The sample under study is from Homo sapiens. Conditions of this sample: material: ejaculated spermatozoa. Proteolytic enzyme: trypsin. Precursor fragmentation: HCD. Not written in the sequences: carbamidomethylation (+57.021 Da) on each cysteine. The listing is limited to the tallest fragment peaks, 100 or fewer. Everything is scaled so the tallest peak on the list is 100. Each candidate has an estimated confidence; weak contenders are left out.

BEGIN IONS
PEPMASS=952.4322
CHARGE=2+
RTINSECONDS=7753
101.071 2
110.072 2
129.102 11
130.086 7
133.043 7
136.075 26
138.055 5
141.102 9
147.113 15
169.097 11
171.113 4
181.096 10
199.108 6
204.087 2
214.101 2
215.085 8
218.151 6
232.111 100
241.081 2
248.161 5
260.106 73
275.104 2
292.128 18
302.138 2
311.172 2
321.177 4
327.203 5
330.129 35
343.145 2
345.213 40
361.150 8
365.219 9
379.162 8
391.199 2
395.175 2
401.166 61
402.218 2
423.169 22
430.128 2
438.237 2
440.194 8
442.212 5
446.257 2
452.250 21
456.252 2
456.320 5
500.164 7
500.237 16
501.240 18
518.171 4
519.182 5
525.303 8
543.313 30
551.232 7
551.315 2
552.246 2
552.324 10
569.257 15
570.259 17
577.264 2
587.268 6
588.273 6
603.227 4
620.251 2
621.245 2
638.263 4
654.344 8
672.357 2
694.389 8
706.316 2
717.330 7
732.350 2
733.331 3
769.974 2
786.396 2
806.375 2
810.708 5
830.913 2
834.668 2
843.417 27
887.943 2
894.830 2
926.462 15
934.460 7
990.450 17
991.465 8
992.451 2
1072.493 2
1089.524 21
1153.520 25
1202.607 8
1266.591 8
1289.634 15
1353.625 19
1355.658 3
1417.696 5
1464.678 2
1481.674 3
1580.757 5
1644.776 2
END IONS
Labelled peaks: y1 147.11; y2 248.16; y3 345.21; y4 446.26; y5 543.31; y6 672.36; y7 786.40; y8 843.42; y9 990.45; y10 1153.52; y10²⁺ 577.26; y11 1266.59; y12 1353.63; y13 1481.67; y14 1644.78; b2 260.11; b3 423.17; b4 551.23; b5 638.26; y1-H2O 129.10; y1-NH3 130.09; y3-H2O 327.20; y5-H2O 525.30; y6-H2O 654.34; y9-CH4SO 926.46; y10-CH4SO 1089.52; y11-CH4SO 1202.61; y12-CH4SO 1289.63; y13-CH4SO 1417.70; y13-NH3 1464.68; y13-H2O²⁺ 732.35; y14-CH4SO 1580.76; b5-H2O 620.25; b6-H2O 733.33; a1 133.04; a2 232.11; a3 395.18; int. PT-CO 171.11; int. PT-H2O 181.10; int. PT 199.11; int. YQ 292.13; int. YQS-H2O 361.15; int. YQS 379.16; int. VYQ 391.20; Imm-Q 101.07; Imm-Y 136.08
Shortlist:
  CVYQSLYM(+15.99)GNEPTPTK | almost certain, 99%
Modified residues: oxidation on M8
Chemical formula: C82H126N20O28S2
Precursor error: +0.3 ppm
Bond coverage: 14 of 15
Species: Homo sapiens